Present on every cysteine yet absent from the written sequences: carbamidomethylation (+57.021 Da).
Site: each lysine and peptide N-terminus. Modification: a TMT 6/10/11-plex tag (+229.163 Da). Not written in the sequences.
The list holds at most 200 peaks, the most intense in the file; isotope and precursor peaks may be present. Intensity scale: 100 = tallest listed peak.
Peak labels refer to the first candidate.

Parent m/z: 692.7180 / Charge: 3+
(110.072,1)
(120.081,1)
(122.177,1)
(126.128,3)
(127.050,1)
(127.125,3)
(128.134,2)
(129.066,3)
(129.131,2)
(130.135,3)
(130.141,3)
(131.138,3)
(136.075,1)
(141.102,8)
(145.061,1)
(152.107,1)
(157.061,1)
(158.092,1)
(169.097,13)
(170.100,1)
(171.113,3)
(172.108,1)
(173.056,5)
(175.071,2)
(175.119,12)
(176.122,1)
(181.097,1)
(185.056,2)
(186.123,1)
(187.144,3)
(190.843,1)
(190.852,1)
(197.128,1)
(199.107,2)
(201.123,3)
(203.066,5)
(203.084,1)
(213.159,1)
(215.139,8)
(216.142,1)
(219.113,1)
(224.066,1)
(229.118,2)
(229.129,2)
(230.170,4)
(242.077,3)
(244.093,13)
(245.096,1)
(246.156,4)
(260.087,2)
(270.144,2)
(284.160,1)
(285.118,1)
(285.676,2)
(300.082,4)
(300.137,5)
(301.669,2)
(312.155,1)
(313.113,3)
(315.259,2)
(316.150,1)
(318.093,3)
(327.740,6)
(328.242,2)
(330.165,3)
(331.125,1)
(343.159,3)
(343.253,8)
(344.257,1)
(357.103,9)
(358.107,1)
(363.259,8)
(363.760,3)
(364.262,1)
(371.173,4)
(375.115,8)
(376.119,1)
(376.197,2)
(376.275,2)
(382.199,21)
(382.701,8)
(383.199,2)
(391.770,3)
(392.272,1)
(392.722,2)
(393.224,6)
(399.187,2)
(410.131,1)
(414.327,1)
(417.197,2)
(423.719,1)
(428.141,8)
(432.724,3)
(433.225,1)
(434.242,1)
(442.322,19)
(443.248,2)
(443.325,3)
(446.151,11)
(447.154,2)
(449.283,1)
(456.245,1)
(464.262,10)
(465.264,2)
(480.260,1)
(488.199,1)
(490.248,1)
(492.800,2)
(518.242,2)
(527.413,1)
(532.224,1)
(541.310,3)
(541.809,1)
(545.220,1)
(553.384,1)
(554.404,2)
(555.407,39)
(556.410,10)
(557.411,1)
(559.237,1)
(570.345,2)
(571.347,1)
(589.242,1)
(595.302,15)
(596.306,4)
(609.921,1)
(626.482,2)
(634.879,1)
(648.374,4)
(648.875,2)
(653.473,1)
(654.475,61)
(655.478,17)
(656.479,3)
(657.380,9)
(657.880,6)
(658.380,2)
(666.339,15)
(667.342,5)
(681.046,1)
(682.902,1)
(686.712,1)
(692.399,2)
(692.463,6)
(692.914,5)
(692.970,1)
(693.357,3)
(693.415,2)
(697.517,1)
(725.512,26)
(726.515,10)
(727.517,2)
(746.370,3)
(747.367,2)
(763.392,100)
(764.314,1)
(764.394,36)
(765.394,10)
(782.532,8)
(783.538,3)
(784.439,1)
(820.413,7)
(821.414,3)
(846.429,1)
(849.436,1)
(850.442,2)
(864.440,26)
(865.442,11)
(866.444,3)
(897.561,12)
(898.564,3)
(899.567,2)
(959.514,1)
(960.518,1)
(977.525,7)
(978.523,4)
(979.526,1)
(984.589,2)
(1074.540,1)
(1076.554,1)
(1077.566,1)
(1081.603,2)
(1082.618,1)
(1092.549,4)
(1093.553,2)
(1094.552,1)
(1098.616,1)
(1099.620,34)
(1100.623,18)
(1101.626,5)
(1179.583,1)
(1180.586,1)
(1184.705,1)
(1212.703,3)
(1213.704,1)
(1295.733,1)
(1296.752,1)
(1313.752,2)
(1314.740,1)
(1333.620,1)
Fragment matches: immonium F (120.08), tag reporter (126.13), tag reporter (127.13), tag reporter (128.13), internal AG (129.07), tag reporter (129.13), tag reporter (130.14), tag reporter (130.14), tag reporter (131.14), internal PA-CO (141.10), internal GD-CO (145.06), y1-NH3 (158.09), internal PA (169.10), internal PA+i (170.10), internal VA (171.11), internal GD (173.06), internal DS-CO (175.07), y1 (175.12), y1+i (176.12), internal TP-H2O (181.10), internal DS-H2O (185.06), internal LT-CO (187.14), internal LT-H2O (197.13), internal TP (199.11), internal DL-CO (201.12), internal DS (203.07), internal AM (203.08), internal VL (213.16), internal LT (215.14), internal LT+i (216.14), internal AF (219.11), internal DL (229.12), y2-NH3 (229.13), cleaved tag (230.17), internal GDS-H2O (242.08), internal AGD (244.09), internal AGD+i (245.10), y2 (246.16), internal GDS (260.09), internal TPA (270.14), internal DSD-H2O (300.08), internal PAM (300.14), internal DLT-H2O (312.16), a1 (315.26), internal SDL (316.15), internal DSD (318.09), internal DLT (330.17), internal AGDS (331.13), internal VAGD (343.16), b1 (343.25), b1+i (344.26), internal PAMA (371.17), internal GDSD (375.12), internal GDSD+i (376.12), y3-NH3 (376.20), y7(2+) (382.20), y7(2+)+i (382.70), y7(2+)+2i (383.20), y3 (393.22), a2 (414.33), internal SDLT (417.20), y8-H2O(2+) (423.72), y8(2+) (432.72), y8(2+)+i (433.23), b2 (442.32), b2+i (443.33), y4 (464.26), y4+i (465.26), y9-H2O(2+) (480.26), internal PAMAF (518.24), a3 (527.41), b3 (555.41), b3+i (556.41), b3+2i (557.41), y5 (595.30), y5+i (596.31), a4 (626.48), b4 (654.48), b4+i (655.48), b4+2i (656.48), y6 (666.34), y6+i (667.34), precursor-H2O(3+) (686.71), a5 (697.52), b5 (725.51), b5+i (726.52), b5+2i (727.52), y7-NH3 (746.37), y7-NH3+i (747.37), y7 (763.39), y7+i (764.39), y7+2i (765.39), b6 (782.53), b6+i (783.54), y8-H2O (846.43), y8 (864.44), y8+i (865.44), y8+2i (866.44), b7 (897.56), b7+i (898.56), b7+2i (899.57), y9-H2O (959.51), y9-H2O+i (960.52), y9 (977.53), y9+i (978.52), y9+2i (979.53), b8 (984.59), y10-H2O (1074.54), b9-H2O (1081.60), y10 (1092.55), y10+i (1093.55), y10+2i (1094.55), b9 (1099.62), b9+i (1100.62), b9+2i (1101.63), y11 (1179.58), y11+i (1180.59), a10 (1184.71), b10 (1212.70), b10+i (1213.70), b11-H2O (1295.73), b11 (1313.75), y13-H2O (1333.62)
Sequence: LVLVAGDSDLTPAMAFAR
Probability correct: 0.99
Modified residues: only the fixed ones
Elemental formula: C90[13C]4H155N22[15N]O27S
Theoretical neutral mass: 2075.1288 Da
Precursor mass error: +1.6 ppm
Matched intensity: 82%
Bond coverage: 17 of 17
Organism: Oceanidesulfovibrio marinus

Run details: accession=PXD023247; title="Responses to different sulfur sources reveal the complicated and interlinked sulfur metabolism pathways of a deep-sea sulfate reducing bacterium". This sample is of Oceanidesulfovibrio marinus origin. Experimental condition: run type: fraction series; strain: CS1; material: cells. The proteins had been digested by trypsin. Acquisition: HCD on Q Exactive Plus.